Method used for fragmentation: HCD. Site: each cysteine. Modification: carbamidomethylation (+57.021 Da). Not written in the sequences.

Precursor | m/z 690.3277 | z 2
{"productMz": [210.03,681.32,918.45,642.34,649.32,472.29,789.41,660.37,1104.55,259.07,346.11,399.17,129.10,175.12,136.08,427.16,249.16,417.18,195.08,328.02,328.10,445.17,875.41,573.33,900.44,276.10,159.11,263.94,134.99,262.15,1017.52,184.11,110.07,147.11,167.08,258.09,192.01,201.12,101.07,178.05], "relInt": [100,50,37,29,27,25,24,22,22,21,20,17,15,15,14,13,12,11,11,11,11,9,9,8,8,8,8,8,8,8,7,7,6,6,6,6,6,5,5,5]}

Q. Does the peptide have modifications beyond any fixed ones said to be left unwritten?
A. Yes, it is modified: oxidation on M2.

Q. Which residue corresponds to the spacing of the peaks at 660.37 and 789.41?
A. The observed gap, 129.04, agrees with the residue mass of glutamate (E), 129.04.

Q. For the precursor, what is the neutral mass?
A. The value is 1378.641 Da, the product of (m/z − 1.00728) and 2.

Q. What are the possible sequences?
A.
1. QM(+15.99)SVEESTPISR	confident, 99%

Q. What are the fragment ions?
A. a1 at 101.07, y1 at 175.12, int(IS) at 201.12, b2-H2O at 258.09, b2-NH3 at 259.07, y2 at 262.15, b2 at 276.10, b3-NH3 at 346.11, b4-NH3 at 445.17, y4 at 472.29, y5 at 573.33, y6 at 660.37, prec-H2O++ at 681.32, y7 at 789.41, y8-H2O at 900.44, y8 at 918.45, y9 at 1017.52, y10 at 1104.55